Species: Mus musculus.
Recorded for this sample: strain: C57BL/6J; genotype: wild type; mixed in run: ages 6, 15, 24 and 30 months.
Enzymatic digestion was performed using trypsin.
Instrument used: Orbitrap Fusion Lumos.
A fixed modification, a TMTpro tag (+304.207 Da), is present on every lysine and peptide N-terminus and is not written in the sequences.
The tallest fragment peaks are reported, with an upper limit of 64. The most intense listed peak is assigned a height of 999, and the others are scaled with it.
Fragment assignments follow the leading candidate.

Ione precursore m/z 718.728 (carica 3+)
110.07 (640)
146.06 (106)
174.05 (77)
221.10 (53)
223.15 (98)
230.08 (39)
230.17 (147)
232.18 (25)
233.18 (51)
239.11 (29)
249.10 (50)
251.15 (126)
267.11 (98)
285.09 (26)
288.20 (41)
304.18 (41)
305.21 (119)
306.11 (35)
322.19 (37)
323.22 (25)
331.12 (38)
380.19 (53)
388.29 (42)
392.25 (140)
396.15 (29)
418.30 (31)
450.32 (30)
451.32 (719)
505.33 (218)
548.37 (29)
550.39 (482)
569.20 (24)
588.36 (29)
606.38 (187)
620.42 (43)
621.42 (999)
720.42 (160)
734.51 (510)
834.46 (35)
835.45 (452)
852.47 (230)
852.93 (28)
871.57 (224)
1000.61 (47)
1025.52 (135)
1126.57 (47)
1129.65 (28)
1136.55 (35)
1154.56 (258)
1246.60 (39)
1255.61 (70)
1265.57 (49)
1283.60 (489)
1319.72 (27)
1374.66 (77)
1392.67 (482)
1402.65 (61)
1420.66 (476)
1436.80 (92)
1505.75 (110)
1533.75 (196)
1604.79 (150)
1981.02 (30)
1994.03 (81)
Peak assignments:
110.07: Imm-H
223.15: int HL-CO
230.08: int ND
239.11: int EH-CO
249.10: int EH-H2O
251.15: int HL
267.11: int EH
305.21: tag ion
306.11: int DW[Trp->Kynurenin]
322.19: int HLA
331.12: int TND
380.19: int EHL
392.25: b1
396.15: int EEH
451.32: y1
505.33: b2
550.39: y2
588.36: b3-H2O
606.38: b3
621.42: y3
720.42: b4
734.51: y4
835.45: b5
871.57: y5
1000.61: y6
1025.52: b6
1126.57: a7
1129.65: y7
1136.55: b7-H2O
1154.56: b7
1255.61: a8
1283.60: b8
1319.72: y8
1392.67: a9
1402.65: b9-H2O
1420.66: b9
1505.75: a10
1533.75: b10
1604.79: b11
ID: SLTNDW[Trp->Kynurenin]EEHLAVK [90%]
Mods: oxidation to kynurenine on W6
Molecular formula: C83[13C]14H154N20[15N]4O30
Theoretical neutral mass: 2153.1614 Da
Bond coverage: 12 of 12
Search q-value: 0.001
Protein: Heat shock protein HSP 90-alpha (Hsp90aa1, P07901)
Organism: Mus musculus
Order not fixed by the main ion series: none